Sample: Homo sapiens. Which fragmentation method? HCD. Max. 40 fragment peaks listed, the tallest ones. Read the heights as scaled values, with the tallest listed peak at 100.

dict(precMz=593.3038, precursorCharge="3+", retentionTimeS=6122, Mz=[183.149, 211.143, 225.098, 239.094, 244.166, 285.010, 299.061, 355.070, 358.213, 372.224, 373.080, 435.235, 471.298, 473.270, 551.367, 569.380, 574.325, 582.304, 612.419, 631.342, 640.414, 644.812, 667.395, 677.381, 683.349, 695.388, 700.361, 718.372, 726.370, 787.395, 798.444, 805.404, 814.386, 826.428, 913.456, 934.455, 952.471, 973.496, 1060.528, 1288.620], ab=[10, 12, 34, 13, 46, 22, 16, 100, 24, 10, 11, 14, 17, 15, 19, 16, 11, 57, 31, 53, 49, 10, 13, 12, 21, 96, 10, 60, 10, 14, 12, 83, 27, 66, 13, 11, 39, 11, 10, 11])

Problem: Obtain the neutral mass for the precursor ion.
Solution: Neutral mass: 1776.890 Da; formula: (m/z − 1.00728) × 3.

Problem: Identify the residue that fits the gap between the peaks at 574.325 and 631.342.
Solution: The spacing comes out at 57.017. That corresponds to glycine (G), residue mass 57.021.

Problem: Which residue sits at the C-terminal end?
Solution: Lysine (K).

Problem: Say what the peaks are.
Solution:
  244.166 y_2 +PK
  372.224 y_4 +GA
  473.270 y_5 +T
  574.325 y_6 +T
  631.342 y_7 +G
  718.372 y_8 +S
  805.404 y_9 +S
  952.471 y_10 +F
  225.098 b_2 +SH
  435.235 b_4 +PL
  582.304 b_5 +F
  695.388 b_6 +I
  826.428 b_7 +M
  973.496 b_8 +F
  1060.528 b_9 +S
  700.361 y_8-H2O
  787.395 y_9-H2O
  934.455 y_10-H2O
  677.381 b_6-H2O
  667.395 a_6
  183.149 PL-CO internal
  211.143 PL internal
  358.213 PLF internal
  471.298 PLFI internal

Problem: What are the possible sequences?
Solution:
  SHPLFIMFSSGTTGAPK (99%)

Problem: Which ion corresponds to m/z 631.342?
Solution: At m/z 631.342: y_7, corresponding to the last 7 residues (GTTGAPK), charge 1+.